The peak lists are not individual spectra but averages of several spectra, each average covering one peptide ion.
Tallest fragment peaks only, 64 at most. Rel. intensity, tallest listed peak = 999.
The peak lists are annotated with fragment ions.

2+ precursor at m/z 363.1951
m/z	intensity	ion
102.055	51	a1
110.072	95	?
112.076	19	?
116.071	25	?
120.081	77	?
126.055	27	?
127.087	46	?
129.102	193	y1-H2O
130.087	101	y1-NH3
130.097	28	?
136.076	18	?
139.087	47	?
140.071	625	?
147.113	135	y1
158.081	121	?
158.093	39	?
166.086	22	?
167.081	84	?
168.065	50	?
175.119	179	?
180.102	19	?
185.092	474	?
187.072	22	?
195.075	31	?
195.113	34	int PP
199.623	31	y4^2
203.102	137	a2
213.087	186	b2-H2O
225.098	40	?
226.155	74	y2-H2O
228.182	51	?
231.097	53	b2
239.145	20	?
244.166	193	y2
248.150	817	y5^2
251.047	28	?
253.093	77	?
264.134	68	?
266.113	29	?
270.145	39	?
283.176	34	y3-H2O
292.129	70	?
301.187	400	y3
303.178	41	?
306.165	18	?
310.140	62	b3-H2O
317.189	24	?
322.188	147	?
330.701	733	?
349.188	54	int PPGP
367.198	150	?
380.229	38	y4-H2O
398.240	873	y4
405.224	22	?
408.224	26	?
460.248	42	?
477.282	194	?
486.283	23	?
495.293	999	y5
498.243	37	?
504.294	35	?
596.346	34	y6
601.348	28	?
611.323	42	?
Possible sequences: {"ETPPGPK": "99%"}
Chemical formula: C32H52N8O11; Calculated mass: 724.3756 Da; Share of listed intensity explained: 53%; Bonds covered: 6 of 6; From protein: Catalase HPII (katE, P21179); Species: Escherichia coli; Residues whose order the peaks leave open: none

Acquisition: The origin of the sample is Escherichia coli. The technique used to fragment the peptides was HCD.